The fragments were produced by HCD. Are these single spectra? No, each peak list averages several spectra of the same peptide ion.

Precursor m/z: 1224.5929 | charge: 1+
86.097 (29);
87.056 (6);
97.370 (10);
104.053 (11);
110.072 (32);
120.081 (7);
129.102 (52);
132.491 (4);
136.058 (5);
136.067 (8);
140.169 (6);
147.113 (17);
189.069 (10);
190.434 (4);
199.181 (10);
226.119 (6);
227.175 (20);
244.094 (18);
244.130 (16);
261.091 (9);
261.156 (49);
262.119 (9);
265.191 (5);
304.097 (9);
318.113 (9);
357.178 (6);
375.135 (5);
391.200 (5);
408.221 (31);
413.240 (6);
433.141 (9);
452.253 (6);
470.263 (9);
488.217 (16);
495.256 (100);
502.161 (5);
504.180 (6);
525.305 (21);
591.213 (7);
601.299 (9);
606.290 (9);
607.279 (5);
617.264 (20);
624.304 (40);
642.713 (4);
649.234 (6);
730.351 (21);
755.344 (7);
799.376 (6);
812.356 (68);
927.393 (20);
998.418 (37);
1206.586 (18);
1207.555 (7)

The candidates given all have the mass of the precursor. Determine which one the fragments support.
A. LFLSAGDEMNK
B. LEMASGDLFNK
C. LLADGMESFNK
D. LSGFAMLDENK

Chosen: C (LLADGMESFNK).

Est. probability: 99%
Fragment annotation: 147.113 y1; 261.156 y2; 408.221 y3; 495.256 y4; 624.304 y5; 755.344 y6; 812.356 y7; 927.393 y8; 998.418 y9; 227.175 b2; 413.240 b4; 470.263 b5; 601.299 b6; 730.351 b7; 129.102 y1-H2O; 606.290 y5-H2O; 607.279 y5-NH3; 452.253 b5-H2O; 799.376 b8-H2O; 199.181 a2; 1206.586 precursor-H2O; 1207.555 precursor-NH3; 189.069 internal GM; 244.094 internal ADG; 261.091 internal ME; 262.119 internal FN; 304.097 internal DGM; 318.113 internal GME; 357.178 internal LADG; 375.135 internal ADGM; 433.141 internal DGME; 86.097 imm(L/I); 87.056 imm(N); 104.053 imm(M); 120.081 imm(F)